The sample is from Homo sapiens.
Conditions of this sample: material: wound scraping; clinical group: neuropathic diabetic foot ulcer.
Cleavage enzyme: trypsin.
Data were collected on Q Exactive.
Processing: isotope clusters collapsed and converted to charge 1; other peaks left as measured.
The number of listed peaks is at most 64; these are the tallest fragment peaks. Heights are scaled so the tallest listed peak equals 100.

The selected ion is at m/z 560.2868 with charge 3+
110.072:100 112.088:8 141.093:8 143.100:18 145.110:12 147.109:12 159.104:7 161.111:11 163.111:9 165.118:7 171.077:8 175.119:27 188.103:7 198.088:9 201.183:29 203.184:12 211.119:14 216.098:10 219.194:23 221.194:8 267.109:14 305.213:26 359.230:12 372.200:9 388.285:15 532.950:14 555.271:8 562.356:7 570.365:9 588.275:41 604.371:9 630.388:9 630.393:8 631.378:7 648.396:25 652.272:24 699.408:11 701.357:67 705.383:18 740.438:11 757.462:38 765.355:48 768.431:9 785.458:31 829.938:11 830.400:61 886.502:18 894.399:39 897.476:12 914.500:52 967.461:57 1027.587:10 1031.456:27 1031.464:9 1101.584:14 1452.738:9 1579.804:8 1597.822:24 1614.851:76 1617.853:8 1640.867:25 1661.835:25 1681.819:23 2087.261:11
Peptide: NTK[+304.2054]HEISEM[+15.9949]NR [0.99]
Mods: an iTRAQ 8-plex tag on K3 and oxidation on M9 | Formula: C61[13C]7H115N22[15N]O24S | Matched intensity: 59% | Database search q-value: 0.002 | From protein: Keratin, type II cytoskeletal 5 (KRT5, P13647) | Protein positions: 381-391
Fragment assignments:
Imm-H	110.07
Imm-R-NH3	112.09
y1	175.12
a2	188.10
b2-H2O	198.09
b2	216.10
whole tag	305.21
y3-CH4SO	372.20
y5-CH4SO	588.28
b3-H2O	630.39
b3-NH3	631.38
b3	648.40
y5	652.27
internal K[+304.2054]HE	699.41
y6-CH4SO	701.36
a4	757.46
y6	765.36
b4-NH3	768.43
b4	785.46
y7-CH4SO	830.40
a5	886.50
y7	894.40
b5-NH3	897.48
b5	914.50
y8-CH4SO	967.46
b6	1027.59
y8	1031.46